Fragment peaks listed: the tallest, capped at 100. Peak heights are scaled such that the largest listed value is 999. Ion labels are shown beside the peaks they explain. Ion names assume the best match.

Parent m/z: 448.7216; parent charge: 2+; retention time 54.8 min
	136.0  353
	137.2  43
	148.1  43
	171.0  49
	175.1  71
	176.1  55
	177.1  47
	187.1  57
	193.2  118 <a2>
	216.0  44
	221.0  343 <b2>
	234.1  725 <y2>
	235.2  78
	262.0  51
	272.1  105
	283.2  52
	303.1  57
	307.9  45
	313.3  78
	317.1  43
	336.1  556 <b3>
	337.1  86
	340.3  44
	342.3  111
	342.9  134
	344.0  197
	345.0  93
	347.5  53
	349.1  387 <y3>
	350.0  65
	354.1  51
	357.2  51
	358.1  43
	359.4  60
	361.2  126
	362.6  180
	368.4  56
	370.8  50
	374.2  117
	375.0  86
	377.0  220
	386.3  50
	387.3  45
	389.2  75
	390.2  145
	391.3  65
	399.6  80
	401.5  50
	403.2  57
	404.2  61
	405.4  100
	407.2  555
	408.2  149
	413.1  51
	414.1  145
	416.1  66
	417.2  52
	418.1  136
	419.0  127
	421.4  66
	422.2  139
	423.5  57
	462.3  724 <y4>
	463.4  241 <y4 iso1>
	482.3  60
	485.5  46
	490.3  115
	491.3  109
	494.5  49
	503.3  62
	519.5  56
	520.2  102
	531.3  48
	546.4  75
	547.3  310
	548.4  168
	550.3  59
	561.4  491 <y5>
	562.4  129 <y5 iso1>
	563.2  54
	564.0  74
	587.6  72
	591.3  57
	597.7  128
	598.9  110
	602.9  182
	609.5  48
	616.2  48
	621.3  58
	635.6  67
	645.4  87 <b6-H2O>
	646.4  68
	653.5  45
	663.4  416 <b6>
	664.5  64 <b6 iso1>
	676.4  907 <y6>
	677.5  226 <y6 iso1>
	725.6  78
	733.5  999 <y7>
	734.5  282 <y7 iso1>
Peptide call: YGDVIDSK (0.99)
Precursor mass error: -0.1 ppm
Explained intensity: 46%
Backbone bonds with an ion: 6 of 7
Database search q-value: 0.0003
Observed mass: 895.429 Da
Residues whose order the peaks leave open: S7-K8

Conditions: Organisms in this study: Triticum aestivum and [Pennisetum] glaucum subsp. monodii. Proteins were cut into peptides with trypsin. Spectra from LTQ Orbitrap Elite, fragmentation method CID. MS2 resolution: low (0.5 m/z tolerance).